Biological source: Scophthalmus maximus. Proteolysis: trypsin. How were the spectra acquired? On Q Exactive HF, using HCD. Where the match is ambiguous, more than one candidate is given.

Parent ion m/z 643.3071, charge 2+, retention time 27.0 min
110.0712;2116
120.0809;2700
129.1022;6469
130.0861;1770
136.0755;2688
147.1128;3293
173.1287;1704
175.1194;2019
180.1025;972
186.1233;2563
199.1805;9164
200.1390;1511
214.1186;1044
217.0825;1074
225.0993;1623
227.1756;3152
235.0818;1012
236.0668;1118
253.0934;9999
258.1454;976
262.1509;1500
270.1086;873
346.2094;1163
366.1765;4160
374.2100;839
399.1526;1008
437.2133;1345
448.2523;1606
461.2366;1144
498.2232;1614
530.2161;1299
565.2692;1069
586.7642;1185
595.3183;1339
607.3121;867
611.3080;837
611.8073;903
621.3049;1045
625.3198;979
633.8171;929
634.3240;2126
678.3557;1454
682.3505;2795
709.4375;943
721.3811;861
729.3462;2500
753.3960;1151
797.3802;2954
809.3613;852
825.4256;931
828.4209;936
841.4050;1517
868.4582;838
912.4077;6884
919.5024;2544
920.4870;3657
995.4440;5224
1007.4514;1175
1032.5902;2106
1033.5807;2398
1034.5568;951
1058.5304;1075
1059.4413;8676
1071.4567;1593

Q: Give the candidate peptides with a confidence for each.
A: LIM(+15.99)DDSFSVSR (0.99)

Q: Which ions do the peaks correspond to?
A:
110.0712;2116 ?
120.0809;2700 Imm-F
129.1022;6469 ?
130.0861;1770 ?
136.0755;2688 ?
147.1128;3293 ?
173.1287;1704 ?
175.1194;2019 y1
180.1025;972 ?
186.1233;2563 ?
199.1805;9164 a2
200.1390;1511 ?
214.1186;1044 ?
217.0825;1074 ?
225.0993;1623 ?
227.1756;3152 b2
235.0818;1012 ?
236.0668;1118 ?
253.0934;9999 ?
258.1454;976 ?
262.1509;1500 y2
270.1086;873 ?
346.2094;1163 ?
366.1765;4160 ?
374.2100;839 b3
399.1526;1008 ?
437.2133;1345 ?
448.2523;1606 y4
461.2366;1144 ?
498.2232;1614 ?
530.2161;1299 ?
565.2692;1069 ?
586.7642;1185 y10^2
595.3183;1339 y5
607.3121;867 ?
611.3080;837 precursor-CH4SO^2
611.8073;903 precursor-CH4SO^2 M+1
621.3049;1045 ?
625.3198;979 ?
633.8171;929 ?
634.3240;2126 ?
678.3557;1454 ?
682.3505;2795 y6
709.4375;943 ?
721.3811;861 ?
729.3462;2500 ?
753.3960;1151 ?
797.3802;2954 y7
809.3613;852 ?
825.4256;931 ?
828.4209;936 ?
841.4050;1517 ?
868.4582;838 ?
912.4077;6884 y8
919.5024;2544 ?
920.4870;3657 ?
995.4440;5224 y9-CH4SO
1007.4514;1175 ?
1032.5902;2106 ?
1033.5807;2398 ?
1034.5568;951 ?
1058.5304;1075 ?
1059.4413;8676 y9
1071.4567;1593 ?
Probably mixed in: DHLAQLFNAQK [z=2] - 147.1128: y1, 253.0934: b2, 346.2094: y3, 366.1765: b3, 437.2133: b4, 565.2692: b5, 678.3557: b6, 825.4256: b7, 919.5024: y8, 1032.5902: y9